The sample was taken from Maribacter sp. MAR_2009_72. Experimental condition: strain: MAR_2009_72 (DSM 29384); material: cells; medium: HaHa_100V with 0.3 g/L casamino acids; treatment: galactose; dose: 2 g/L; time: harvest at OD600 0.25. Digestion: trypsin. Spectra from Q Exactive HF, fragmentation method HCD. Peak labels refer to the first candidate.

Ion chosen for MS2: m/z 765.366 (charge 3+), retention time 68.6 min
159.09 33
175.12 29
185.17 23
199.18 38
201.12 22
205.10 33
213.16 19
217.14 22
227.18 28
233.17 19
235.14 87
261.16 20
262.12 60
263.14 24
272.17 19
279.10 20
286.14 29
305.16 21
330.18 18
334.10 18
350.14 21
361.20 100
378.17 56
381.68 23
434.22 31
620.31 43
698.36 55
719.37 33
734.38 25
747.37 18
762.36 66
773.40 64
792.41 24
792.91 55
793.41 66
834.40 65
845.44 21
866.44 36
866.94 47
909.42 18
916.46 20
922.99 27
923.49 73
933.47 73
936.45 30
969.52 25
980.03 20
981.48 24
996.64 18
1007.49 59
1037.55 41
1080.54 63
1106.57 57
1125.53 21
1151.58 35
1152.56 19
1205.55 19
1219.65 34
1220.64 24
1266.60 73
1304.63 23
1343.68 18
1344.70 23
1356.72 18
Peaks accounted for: imm(W) 159.09 | y1 175.12 | b2 205.10 | b3 262.12 | y2 361.20 | y6 773.40 | y7 936.45 | y17++ 981.48 | y8 1007.49 | y9 1106.57 | y10 1219.65 | y11 1356.72
Candidate sequences: {"FGGATGNFN[Deamidated]AHLVAYPSIDWR": "about even", "FGGATGN[Deamidated]FNAHLVAYPSIDWR": "about even"}
The peaks do not settle the modification site.